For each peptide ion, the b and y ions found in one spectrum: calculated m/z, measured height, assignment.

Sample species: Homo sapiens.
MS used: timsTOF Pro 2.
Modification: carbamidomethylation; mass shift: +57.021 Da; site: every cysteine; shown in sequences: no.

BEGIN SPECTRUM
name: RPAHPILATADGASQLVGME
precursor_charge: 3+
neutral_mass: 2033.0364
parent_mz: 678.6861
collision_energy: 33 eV
#Peak m/z, abundance, Ion
279.101, 81, y2+
479.285, 87, b9++
548.275, 57, y5+
636.346, 78, b13++
679.862, 61, b14++
743.892, 46, b15++
800.434, 100, b16++
849.968, 81, b17++
856.515, 22, b8+
878.479, 71, b18++
1077.488, 27, y11+
1178.536, 64, y12+
1271.686, 68, b13+
END SPECTRUM

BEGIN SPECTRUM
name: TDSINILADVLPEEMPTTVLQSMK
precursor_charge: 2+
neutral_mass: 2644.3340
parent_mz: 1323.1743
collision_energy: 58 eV
#Peak m/z, abundance, Ion
278.153, 35, y2+
365.185, 48, y3+
531.241, 34, b5+
606.328, 100, y5+
644.325, 66, b6+
705.396, 49, y6+
757.409, 54, b7+
828.446, 39, b8+
943.473, 52, b9+
1004.544, 51, y9+
1042.542, 36, b10+
1135.585, 25, y10+
1155.626, 17, b11+
1264.628, 5, y11+
1393.670, 28, y12+
1490.723, 25, y13+
1603.807, 12, y14+
END SPECTRUM

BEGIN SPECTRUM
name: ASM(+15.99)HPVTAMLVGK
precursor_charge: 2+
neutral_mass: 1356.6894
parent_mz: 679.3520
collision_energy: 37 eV
#Peak m/z, abundance, Ion
416.287, 84, y4+
443.171, 88, b4+
547.327, 88, y5+
618.364, 74, y6+
639.292, 61, b6+
719.412, 48, y7+
740.340, 70, b7+
915.533, 98, y9+
942.417, 42, b9+
1052.592, 51, y10+
1055.501, 100, b10+
1154.570, 66, b11+
1211.591, 22, b12+
END SPECTRUM

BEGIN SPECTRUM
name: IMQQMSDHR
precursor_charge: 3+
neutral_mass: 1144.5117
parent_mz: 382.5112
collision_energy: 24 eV
#Peak m/z, abundance, Ion
312.178, 77, y2+
373.190, 55, b3+
451.201, 92, y7++
514.237, 100, y4+
632.289, 31, b5+
645.277, 71, y5+
773.336, 63, y6+
901.394, 40, y7+
END SPECTRUM

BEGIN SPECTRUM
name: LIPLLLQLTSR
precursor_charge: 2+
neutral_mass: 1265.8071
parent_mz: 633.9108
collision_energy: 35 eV
#Peak m/z, abundance, Ion
262.151, 100, y2+
324.228, 41, b3+
363.199, 65, y3+
476.283, 71, y4+
604.341, 90, y5+
717.425, 80, y6+
791.539, 44, b7+
830.509, 62, y7+
943.594, 53, y8+
END SPECTRUM

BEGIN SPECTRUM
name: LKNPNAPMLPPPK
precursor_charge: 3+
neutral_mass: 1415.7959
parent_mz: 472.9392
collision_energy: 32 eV
#Peak m/z, abundance, Ion
244.166, 100, y2+
341.218, 88, y3+
438.271, 36, y4+
567.325, 64, b5+
638.362, 68, b6+
682.396, 34, y6+
866.455, 51, b8+
END SPECTRUM

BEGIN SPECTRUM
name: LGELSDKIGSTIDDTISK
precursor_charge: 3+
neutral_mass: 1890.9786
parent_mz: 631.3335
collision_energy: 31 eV
#Peak m/z, abundance, Ion
234.145, 27, y2+
300.155, 34, b3+
372.200, 44, b7++
396.211, 31, y7++
413.239, 30, b4+
446.735, 50, y8++
448.277, 18, y4+
490.251, 53, y9++
500.271, 29, b5+
563.304, 35, y5+
575.304, 36, y11++
615.298, 22, b6+
639.351, 21, y12++
665.348, 31, b13++
678.330, 59, y6+
696.864, 58, y13++
722.862, 27, b14++
740.380, 86, y14++
743.393, 43, b7+
773.386, 34, b15++
791.415, 70, y7+
796.923, 64, y15++
856.477, 26, b8+
861.444, 28, y16++
873.444, 8, b17++
889.955, 100, y17++
892.462, 48, y8+
913.499, 21, b9+
979.494, 30, y9+
1000.531, 18, b10+
1036.516, 57, y10+
1101.579, 15, b11+
1149.600, 12, y11+
1277.695, 8, y12+
1479.754, 13, y14+
END SPECTRUM

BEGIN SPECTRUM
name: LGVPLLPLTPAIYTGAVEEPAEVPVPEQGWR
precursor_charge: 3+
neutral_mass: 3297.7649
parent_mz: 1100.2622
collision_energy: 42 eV
#Peak m/z, abundance, Ion
418.220, 92, y3+
593.402, 43, b6+
675.321, 51, y5+
682.852, 47, y12++
772.374, 42, y6+
803.539, 48, b8+
811.894, 100, y14++
896.947, 46, y16++
904.587, 29, b9+
968.495, 64, y8+
1067.563, 25, y9+
1185.761, 8, b12+
1353.692, 37, y25++
1364.696, 39, y12+
1410.234, 30, y26++
1676.999, 31, b17+
END SPECTRUM

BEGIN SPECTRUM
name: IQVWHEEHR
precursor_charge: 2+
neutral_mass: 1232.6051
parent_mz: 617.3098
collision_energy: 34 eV
#Peak m/z, abundance, Ion
312.178, 18, y2+
341.218, 22, b3+
441.220, 37, y3+
570.263, 34, y4+
707.322, 29, y5+
793.399, 41, b6+
893.401, 100, y6+
922.442, 17, b7+
992.470, 41, y7+
1120.528, 19, y8+
END SPECTRUM

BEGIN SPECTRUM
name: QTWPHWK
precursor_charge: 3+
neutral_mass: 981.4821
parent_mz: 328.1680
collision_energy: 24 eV
#Peak m/z, abundance, Ion
235.629, 100, y3++
333.192, 95, y2+
418.696, 43, b6++
470.251, 55, y3+
567.304, 76, y4+
753.383, 42, y5+
END SPECTRUM

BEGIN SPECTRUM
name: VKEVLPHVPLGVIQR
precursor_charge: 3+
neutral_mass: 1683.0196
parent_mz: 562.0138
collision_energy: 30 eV
#Peak m/z, abundance, Ion
391.748, 100, y7++
402.242, 85, b7++
451.777, 100, b8++
515.330, 43, y4+
558.338, 67, y10++
569.366, 28, b5+
572.352, 29, y5+
666.419, 62, b6+
685.436, 71, y6+
691.432, 50, b13++
728.935, 72, y13++
782.488, 60, y7+
792.983, 48, y14++
803.477, 44, b7+
881.557, 76, y8+
902.546, 57, b8+
1018.616, 43, y9+
1115.668, 38, y10+
END SPECTRUM

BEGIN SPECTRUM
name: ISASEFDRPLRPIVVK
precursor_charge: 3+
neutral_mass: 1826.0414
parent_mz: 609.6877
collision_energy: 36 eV
#Peak m/z, abundance, Ion
201.123, 36, b2+
539.366, 16, y9++
711.488, 22, y6+
734.935, 17, y12++
750.330, 14, b7+
778.451, 24, y13++
791.441, 49, b14++
813.970, 72, y14++
824.572, 20, y7+
840.975, 11, b15++
857.486, 100, y15++
906.432, 16, b8+
921.624, 11, y8+
1077.725, 21, y9+
END SPECTRUM

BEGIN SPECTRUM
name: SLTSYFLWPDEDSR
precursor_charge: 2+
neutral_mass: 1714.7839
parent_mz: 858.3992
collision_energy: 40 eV
#Peak m/z, abundance, Ion
262.151, 82, y2+
552.266, 74, b5+
699.335, 88, b6+
718.300, 100, y6+
904.380, 74, y7+
998.498, 93, b8+
1017.464, 45, y8+
1164.532, 42, y9+
1327.595, 68, y10+
END SPECTRUM